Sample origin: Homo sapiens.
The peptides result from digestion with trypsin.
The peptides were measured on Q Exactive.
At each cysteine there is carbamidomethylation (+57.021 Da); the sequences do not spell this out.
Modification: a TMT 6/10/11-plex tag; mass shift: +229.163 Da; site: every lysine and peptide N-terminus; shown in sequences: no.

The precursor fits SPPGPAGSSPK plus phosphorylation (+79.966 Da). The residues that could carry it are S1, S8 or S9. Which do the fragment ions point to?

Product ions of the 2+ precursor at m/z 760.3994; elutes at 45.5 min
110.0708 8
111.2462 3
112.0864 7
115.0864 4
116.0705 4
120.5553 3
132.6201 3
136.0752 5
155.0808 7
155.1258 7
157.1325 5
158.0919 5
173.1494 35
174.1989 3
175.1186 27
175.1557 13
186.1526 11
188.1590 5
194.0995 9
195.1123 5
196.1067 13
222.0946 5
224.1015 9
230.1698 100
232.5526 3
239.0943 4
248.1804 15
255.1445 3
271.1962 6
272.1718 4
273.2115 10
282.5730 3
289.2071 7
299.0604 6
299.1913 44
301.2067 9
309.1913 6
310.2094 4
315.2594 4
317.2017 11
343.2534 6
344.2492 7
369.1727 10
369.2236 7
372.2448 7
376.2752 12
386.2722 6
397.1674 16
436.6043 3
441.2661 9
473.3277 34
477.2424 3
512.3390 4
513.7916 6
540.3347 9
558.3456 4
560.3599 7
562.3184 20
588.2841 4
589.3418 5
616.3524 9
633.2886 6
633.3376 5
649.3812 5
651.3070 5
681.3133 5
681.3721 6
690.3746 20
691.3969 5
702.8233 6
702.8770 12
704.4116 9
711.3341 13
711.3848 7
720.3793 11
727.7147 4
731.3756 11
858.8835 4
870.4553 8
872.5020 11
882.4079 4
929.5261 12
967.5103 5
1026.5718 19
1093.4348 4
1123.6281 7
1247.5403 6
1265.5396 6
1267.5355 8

The ion evidence from b1 at 397.1674, y10(2+) at 562.3184 and y9 at 1026.5718 matches a modified S1 and not a modification on S8. On the basis of b1 at 397.1674, y10(2+) at 562.3184 and y9 at 1026.5718, the site that fits is S1, not S9. Site assignment: S1 (S(ph)PPGPAGSSPK).

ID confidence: almost certain, 99%
Assigned peaks: 230.1698 [cleaved tag] | 369.1727 [a1] | 376.2752 [y1] | 397.1674 [b1] | 473.3277 [y2] | 513.7916 [y9(2+)] | 560.3599 [y3] | 562.3184 [y10(2+)] | 704.4116 [y5] | 872.5020 [y7] | 929.5261 [y8] | 1026.5718 [y9] | 1123.6281 [y10]